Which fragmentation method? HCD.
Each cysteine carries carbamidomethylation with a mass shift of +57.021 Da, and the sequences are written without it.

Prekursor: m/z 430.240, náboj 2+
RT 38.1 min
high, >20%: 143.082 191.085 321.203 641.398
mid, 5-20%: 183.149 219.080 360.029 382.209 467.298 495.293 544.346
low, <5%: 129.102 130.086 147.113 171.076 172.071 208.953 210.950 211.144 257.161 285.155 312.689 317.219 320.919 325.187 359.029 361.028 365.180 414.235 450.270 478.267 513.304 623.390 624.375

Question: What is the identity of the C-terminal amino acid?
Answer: Lysine (K).

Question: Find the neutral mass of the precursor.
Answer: A neutral mass of 858.465 Da follows from (m/z − 1.00728) × 2.

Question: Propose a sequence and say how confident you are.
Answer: SMPLNGLK
Estimated probability: 98%

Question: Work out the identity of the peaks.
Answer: 129.102: y1-H2O, 130.086: y1-NH3, 147.113: y1, 172.071: internal NG, 183.149: internal PL-CO, 191.085: a2, 211.144: internal PL, 219.080: b2, 285.155: internal LNG, 312.689: y6-NH3²⁺, 317.219: y3, 321.203: y6²⁺, 325.187: internal PLN, 382.209: internal PLNG, 414.235: y4-NH3, 495.293: internal PLNGL, 544.346: y5, 624.375: y6-NH3, 641.398: y6

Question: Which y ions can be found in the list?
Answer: y1, y3, y5 and y6.

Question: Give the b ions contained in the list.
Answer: b2.

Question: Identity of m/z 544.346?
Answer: At m/z 544.346 the ion is y5, which denotes the last 5 residues (LNGLK), charge 1+.